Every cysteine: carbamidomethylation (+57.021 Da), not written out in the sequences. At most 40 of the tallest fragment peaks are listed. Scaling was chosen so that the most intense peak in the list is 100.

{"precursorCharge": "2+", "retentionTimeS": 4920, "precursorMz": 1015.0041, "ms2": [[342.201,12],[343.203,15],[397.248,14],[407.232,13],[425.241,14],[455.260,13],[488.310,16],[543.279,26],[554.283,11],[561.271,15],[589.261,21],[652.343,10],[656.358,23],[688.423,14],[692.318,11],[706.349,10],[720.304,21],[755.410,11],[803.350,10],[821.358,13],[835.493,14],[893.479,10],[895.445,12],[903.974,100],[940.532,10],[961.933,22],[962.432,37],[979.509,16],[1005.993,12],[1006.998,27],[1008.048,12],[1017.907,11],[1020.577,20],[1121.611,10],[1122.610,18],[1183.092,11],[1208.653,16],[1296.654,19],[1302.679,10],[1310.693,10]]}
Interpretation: LSSDWMTSTGQFSIIVEK [probable]
Modifications: none
Elemental formula: C90H141N21O30S
Explained intensity: 28%
Bonds covered: 8 of 17
Marked peaks: y4 (488.310), y6 +SI (688.423), y7 +F (835.493), y9 +GQ (1020.577), y10 +T (1121.611), y11 +S (1208.653), b5 (589.261), b6 +M (720.304), b7 +T (821.358), b7-18 (803.350), a5 (561.271), precursor-18^2 (1005.993), IVE internal (342.201)

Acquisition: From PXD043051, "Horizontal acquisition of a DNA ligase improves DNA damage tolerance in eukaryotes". Source species: Adineta vaga. Recorded for this sample: material: whole animal soluble protein extract. Proteolysis: trypsin. The instrument used was timsTOF Pro.